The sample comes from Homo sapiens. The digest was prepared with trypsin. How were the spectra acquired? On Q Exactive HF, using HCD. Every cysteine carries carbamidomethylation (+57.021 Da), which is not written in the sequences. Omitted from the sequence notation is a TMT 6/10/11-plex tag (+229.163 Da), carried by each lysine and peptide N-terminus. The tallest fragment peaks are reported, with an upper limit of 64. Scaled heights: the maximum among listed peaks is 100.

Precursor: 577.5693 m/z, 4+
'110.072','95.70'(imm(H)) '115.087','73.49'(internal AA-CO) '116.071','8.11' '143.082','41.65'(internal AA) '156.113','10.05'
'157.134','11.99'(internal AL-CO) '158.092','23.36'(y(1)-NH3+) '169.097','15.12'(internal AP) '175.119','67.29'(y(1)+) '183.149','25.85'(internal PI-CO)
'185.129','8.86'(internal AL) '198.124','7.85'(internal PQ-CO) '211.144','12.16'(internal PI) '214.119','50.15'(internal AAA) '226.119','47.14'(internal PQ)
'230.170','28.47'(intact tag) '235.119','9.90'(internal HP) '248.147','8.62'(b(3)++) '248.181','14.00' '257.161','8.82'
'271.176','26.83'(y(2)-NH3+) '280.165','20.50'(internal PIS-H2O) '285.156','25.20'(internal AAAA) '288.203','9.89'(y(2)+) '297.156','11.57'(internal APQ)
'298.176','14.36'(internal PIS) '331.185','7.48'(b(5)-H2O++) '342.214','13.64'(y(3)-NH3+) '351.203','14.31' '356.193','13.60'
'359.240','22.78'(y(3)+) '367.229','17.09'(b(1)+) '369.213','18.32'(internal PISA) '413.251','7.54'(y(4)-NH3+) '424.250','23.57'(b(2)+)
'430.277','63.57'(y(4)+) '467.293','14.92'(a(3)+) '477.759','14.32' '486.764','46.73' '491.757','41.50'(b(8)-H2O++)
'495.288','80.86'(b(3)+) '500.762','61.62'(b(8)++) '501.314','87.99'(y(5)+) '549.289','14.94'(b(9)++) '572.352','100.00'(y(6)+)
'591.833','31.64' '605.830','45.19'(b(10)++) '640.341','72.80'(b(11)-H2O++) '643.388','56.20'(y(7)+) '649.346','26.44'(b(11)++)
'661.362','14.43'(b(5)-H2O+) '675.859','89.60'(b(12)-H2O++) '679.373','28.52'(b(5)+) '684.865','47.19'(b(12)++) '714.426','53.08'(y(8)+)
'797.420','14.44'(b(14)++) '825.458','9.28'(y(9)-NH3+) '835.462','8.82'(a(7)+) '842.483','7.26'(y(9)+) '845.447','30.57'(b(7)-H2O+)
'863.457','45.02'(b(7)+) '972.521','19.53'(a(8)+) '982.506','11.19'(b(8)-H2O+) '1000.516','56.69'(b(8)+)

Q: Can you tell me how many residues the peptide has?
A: The peptide has 22 residues.

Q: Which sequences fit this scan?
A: HGAPSPSHPISAPQAAAAAALR
Certainty: 99%